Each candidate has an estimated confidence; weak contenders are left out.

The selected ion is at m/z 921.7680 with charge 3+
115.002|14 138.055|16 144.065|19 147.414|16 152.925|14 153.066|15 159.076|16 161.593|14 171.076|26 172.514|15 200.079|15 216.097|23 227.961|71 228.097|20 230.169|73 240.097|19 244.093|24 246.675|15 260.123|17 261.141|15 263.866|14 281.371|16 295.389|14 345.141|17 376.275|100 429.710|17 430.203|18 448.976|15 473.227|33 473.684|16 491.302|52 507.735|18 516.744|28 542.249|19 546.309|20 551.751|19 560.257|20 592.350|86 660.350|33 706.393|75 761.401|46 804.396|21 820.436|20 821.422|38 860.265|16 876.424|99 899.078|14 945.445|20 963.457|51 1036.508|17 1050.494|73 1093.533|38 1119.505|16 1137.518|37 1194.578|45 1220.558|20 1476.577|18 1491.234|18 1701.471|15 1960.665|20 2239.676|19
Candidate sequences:
1. [TMT6plex]-TNTNTDSSSTSSSATGNTNNTDK[TMT6plex]: secure, 99%
Mods: a TMT 6/10/11-plex tag on the N-terminus and a TMT 6/10/11-plex tag on K23
Molecular formula: C101[13C]8H181N31[15N]2O50
Monoisotopic mass: 2762.2844 Da
Error: -0.8 ppm
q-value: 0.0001
From protein: Brahma associated protein 155 kDa (mor, Q9VF03)
Residues the ladder does not order: T1-T3, T10-T18
Explained peaks:
115.002|14[unassigned] 138.055|16[unassigned] 144.065|19[unassigned] 147.414|16[unassigned] 152.925|14[unassigned] 153.066|15[unassigned] 159.076|16[internal-SA] 161.593|14[unassigned] 171.076|26[unassigned] 172.514|15[unassigned] 200.079|15[unassigned] 216.097|23[internal-NT] 227.961|71[unassigned] 228.097|20[unassigned] 230.169|73[cleaved tag] 240.097|19[unassigned] 244.093|24[unassigned] 246.675|15[unassigned] 260.123|17[internal-SAT] 261.141|15[unassigned] 263.866|14[unassigned] 281.371|16[unassigned] 295.389|14[unassigned] 345.141|17[unassigned] 376.275|100[y1] 429.710|17[unassigned] 430.203|18[unassigned] 448.976|15[unassigned] 473.227|33[unassigned] 473.684|16[unassigned] 491.302|52[y2] 507.735|18[unassigned] 516.744|28[unassigned] 542.249|19[unassigned] 546.309|20[b3] 551.751|19[unassigned] 560.257|20[unassigned] 592.350|86[y3] 660.350|33[b4] 706.393|75[y4] 761.401|46[b5] 804.396|21[unassigned] 820.436|20[y5] 821.422|38[unassigned] 860.265|16[unassigned] 876.424|99[b6] 899.078|14[unassigned] 945.445|20[b7-H2O] 963.457|51[b7] 1036.508|17[unassigned] 1050.494|73[b8] 1093.533|38[unassigned] 1119.505|16[b9-H2O] 1137.518|37[b9] 1194.578|45[unassigned] 1220.558|20[b10-H2O] 1476.577|18[unassigned] 1491.234|18[unassigned] 1701.471|15[unassigned] 1960.665|20[unassigned] 2239.676|19[unassigned]

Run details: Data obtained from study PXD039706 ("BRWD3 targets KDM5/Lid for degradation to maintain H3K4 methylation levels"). Organism(s): Drosophila melanogaster. Sample conditions: material: embryos; time: 18-24 h after egg laying; extract: anti-HA immunoprecipitation; mixed conditions: BRWD3-HA IP and Oregon-R control IP, 3 replicates each. Protein digestion was performed with trypsin. Instrument used: Orbitrap Fusion. Fragmentation used: HCD.